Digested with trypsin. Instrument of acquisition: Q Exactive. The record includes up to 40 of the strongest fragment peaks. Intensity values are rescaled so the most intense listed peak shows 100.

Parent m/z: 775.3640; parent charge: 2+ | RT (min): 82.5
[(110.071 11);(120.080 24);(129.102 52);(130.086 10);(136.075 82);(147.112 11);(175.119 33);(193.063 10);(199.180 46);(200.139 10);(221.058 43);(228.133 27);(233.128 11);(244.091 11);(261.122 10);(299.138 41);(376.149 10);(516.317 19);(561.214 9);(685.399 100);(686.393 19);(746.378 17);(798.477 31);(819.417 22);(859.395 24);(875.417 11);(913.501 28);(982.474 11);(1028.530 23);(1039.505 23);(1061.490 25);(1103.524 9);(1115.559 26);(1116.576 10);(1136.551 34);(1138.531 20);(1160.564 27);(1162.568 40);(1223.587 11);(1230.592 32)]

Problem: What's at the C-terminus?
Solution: Arginine, symbol R.

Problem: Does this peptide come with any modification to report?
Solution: None.

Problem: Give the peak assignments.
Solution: 175.119 [y1 +R], 516.317 [y4 +LLD], 819.417 [y7 +SES], 982.474 [y8 +Y], 1039.505 [y9 +G], 1136.551 [y10 +P], 1223.587 [y11 +S], 299.138 [a2], 136.075 [immonium Y]

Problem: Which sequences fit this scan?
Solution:
#1 YYSPGYSESLLDR, 99%

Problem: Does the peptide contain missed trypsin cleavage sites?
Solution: Missed sites: 0.

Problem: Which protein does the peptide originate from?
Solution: Sperm-associated antigen 6 (MEDL_45220, A0A8S3TQ98), residues 488 to 500.

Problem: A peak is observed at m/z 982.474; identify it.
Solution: The m/z 982.474 peak is y8, meaning the last 8 residues (YSESLLDR), charge 1+.